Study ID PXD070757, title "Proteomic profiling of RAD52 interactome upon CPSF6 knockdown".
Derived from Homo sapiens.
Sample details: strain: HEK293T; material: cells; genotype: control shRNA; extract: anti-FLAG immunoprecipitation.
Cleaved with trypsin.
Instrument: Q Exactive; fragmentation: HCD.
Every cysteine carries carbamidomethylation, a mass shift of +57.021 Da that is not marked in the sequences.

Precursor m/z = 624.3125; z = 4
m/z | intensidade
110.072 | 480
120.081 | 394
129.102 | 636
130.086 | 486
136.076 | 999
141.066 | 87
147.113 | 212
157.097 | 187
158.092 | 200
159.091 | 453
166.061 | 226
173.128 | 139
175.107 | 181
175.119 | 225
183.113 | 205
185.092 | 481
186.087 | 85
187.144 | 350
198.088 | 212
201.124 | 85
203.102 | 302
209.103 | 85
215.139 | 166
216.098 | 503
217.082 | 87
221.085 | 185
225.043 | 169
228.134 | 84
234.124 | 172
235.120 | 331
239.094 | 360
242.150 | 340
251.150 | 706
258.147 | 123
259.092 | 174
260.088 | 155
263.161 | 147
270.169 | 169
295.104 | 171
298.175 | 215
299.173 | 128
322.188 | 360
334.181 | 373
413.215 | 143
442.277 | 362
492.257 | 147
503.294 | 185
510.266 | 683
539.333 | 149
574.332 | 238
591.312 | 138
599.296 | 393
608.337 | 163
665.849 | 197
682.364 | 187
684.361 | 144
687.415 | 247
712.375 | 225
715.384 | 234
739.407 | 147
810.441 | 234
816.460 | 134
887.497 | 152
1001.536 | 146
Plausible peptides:
#1 IHAYNLETNAWEEIATKPHEK (prob. 99%)
PTMs: none | Chemical formula: C112H168N30O35 | Precursor mass error: -3.2 ppm | Share of listed intensity explained: 42% | Bond coverage: 11 of 20 | Protein: Kelch domain-containing protein 10 (KLHDC10, Q6PID8) | Protein's organism: Homo sapiens | Residues whose order the peaks leave open: I1-H2, Y4-N5, E7-A10, E12-I14, T16-K17, H19-E20
Assigned peaks:
- 136.076: imm(Y)
- 251.150: b2
- 510.266: y4
- 129.102: y1-H2O
- 130.086: y1-NH3
- 110.072: imm(H)
- 159.091: imm(W)
- 599.296: b5
- 322.188: b3
- 810.441: y7
- 712.375: b6
- 147.113: y1
- 234.124: b4-H2O++
- 492.257: y4-H2O
- 739.407: y6
- 684.361: y11++
- 413.215: y3
- 591.312: y10++
- 258.147: y2-H2O